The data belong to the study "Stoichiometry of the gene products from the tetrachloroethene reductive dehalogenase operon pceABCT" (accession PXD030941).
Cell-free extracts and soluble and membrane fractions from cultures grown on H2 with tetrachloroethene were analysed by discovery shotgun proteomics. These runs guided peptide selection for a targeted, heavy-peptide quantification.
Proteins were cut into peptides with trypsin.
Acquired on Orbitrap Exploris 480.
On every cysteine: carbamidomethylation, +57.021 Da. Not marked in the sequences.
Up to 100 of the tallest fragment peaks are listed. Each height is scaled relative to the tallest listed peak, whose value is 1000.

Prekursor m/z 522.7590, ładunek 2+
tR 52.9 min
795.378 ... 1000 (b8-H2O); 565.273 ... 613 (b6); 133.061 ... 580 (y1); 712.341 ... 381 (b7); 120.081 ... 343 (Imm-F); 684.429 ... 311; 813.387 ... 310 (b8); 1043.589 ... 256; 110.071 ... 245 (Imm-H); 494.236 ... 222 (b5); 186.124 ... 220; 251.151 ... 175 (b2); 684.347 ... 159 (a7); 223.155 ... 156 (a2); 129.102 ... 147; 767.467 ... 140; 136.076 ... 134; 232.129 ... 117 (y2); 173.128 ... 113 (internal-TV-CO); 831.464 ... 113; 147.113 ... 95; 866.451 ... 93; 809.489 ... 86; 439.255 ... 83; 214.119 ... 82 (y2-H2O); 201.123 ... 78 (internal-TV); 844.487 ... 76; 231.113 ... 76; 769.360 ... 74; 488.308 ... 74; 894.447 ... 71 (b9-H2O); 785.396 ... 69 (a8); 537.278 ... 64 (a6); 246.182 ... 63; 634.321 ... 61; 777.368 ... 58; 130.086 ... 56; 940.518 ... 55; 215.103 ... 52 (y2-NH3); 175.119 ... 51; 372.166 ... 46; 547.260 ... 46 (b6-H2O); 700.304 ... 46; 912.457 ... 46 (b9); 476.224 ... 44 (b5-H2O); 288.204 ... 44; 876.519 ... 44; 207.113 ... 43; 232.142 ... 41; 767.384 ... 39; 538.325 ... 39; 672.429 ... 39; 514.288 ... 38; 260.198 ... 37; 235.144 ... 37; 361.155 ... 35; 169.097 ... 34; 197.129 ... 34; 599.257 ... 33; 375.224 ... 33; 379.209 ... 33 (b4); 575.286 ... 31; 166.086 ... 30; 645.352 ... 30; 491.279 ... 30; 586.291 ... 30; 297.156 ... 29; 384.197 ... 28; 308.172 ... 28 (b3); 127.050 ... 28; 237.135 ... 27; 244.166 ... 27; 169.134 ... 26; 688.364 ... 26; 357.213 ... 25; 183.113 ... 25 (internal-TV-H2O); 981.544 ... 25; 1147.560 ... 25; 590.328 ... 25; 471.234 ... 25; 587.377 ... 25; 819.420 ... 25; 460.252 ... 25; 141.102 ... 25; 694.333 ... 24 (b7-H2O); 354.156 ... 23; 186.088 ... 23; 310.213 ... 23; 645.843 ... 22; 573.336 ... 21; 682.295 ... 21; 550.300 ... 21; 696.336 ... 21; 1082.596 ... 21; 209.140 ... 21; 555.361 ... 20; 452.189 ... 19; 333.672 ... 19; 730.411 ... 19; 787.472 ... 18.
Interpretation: HIGADAFTVN
Match confidence: 99%
Modified residues: none | Formula: C46H69N13O15 | Bonds covered: 8 of 9 | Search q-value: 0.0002 | Measured neutral mass: 1043.503 Da | Cleavage: one end was not made by the enzyme